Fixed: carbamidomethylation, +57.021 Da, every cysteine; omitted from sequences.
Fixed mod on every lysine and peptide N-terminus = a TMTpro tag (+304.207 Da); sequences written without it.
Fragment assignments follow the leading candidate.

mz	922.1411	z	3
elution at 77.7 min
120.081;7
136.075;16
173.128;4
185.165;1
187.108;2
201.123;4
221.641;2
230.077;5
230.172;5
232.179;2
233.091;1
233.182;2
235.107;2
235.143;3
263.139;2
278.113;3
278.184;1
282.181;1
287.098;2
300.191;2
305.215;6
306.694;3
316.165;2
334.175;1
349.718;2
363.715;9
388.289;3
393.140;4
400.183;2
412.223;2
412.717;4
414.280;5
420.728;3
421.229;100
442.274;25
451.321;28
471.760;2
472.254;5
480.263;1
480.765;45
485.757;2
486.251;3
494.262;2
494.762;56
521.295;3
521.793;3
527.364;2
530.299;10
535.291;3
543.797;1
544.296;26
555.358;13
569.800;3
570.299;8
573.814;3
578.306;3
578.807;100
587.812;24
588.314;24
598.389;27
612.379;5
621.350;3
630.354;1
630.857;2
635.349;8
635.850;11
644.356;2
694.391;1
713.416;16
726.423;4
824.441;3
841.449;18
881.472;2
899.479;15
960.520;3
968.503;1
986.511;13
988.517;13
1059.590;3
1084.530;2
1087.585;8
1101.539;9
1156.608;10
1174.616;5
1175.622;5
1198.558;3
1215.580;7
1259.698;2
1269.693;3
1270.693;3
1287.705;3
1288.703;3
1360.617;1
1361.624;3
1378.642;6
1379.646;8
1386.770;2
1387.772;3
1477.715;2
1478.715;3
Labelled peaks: 451.321 is y1 +K, 598.389 is y2 +F, 713.416 is y3 +D, 899.479 is y5 +GE, 986.511 is y6 +S, 1101.539 is y7 +D, 1215.580 is y8 +N, 1378.642 is y9 +Y, 1477.715 is y10 +V, 442.274 is b1 +H, 221.641 is b1(2+), 555.358 is b2 +L, 278.184 is b2(2+), 612.379 is b3 +G, 306.694 is b3(2+), 726.423 is b4 +N, 363.715 is b4(2+), 841.449 is b5 +D, 421.229 is b5(2+), 988.517 is b6 +F, 494.762 is b6(2+), 1087.585 is b7 +V, 544.296 is b7(2+), 1174.616 is b8 +S, 587.812 is b8(2+), 1287.705 is b9 +I, 644.356 is b9(2+), 1386.770 is b10 +V, 824.441 is y4-18, 881.472 is y5-18, 968.503 is y6-18, 1198.558 is y8-17, 1361.624 is y9-17, 412.223 is b5-18(2+), 412.717 is b5-17(2+), 485.757 is b6-18(2+), 486.251 is b6-17(2+), 535.291 is b7-18(2+), 1156.608 is b8-18, 578.807 is b8-18(2+), 1269.693 is b9-18, 635.349 is b9-18(2+), 414.280 is a1, 527.364 is a2, 960.520 is a6, 1059.590 is a7, 173.128 is internal SI-28, 187.108 is internal VS, 201.123 is internal SI, 230.077 is internal ND, 235.143 is internal VY-28, 263.139 is internal VY, 278.113 is internal YN, 282.181 is internal VSI-18, 287.098 is internal GND, 300.191 is internal VSI, 316.165 is internal FVS-18, 334.175 is internal FVS, 393.140 is internal YND, 400.183 is internal LGND, 120.081 is imm(F), 136.075 is imm(Y), 305.215 is whole tag, 588.314 is b8(2+) iso1, 635.850 is b9-18(2+) iso1, 1175.622 is b8 iso1, 1270.693 is b9-18 iso1, 1288.703 is b9 iso1, 1379.646 is y9 iso1, 1387.772 is b10 iso1, 1478.715 is y10 iso1
Potential peptides:
  HLGNDFVSIVYNDSGEDFK [99%]
Theoretical neutral mass: 2763.4001 Da | Mass error: +0.5 ppm | Intensity explained: 86% | Backbone bonds with an ion: 17 of 18 | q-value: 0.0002

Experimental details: In terms of species, the sample is from Homo sapiens. Sample details: material: cells. Protein cleavage by trypsin. The fragmentation method was HCD.